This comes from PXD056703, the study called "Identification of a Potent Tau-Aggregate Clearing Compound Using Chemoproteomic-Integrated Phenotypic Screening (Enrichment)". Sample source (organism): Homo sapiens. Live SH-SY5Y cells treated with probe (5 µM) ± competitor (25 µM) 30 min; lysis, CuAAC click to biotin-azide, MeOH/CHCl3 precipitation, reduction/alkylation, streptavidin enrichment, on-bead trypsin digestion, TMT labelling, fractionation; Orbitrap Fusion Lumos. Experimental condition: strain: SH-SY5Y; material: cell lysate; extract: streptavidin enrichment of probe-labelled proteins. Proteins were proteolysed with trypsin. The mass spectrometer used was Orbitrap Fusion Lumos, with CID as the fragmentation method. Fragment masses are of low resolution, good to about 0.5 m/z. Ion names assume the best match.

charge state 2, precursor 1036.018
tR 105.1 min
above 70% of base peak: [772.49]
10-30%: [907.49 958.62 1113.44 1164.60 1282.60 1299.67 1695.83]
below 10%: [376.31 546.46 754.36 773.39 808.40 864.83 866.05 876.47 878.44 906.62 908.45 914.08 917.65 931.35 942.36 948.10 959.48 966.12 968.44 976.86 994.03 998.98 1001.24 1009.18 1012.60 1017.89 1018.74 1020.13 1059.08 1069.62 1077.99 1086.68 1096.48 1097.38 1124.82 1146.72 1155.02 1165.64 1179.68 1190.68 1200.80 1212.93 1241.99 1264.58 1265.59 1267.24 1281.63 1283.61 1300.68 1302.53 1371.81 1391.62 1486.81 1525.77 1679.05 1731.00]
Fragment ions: 376.31 is y_1, 546.46 is y_3, 772.49 is y_5, 773.39 is y_5+i, 958.62 is y_6, 959.48 is y_6+i, 968.44 is b_9-NH3, 1069.62 is y_7-NH3, 1086.68 is y_7, 1096.48 is b_10-NH3, 1097.38 is b_10-NH3+i, 1113.44 is b_10, 1200.80 is y_8, 1281.63 is b_11-H2O, 1282.60 is b_11-NH3, 1283.61 is b_11-NH3+i, 1299.67 is b_11, 1300.68 is b_11+i, 1371.81 is y_10, 1486.81 is y_11, 1525.77 is b_13, 1695.83 is b_15, 1731.00 is y_13
Candidate: NLIDEDGNNQWPEGLK(+229.16) [99%]
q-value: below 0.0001 | Taxon: Homo sapiens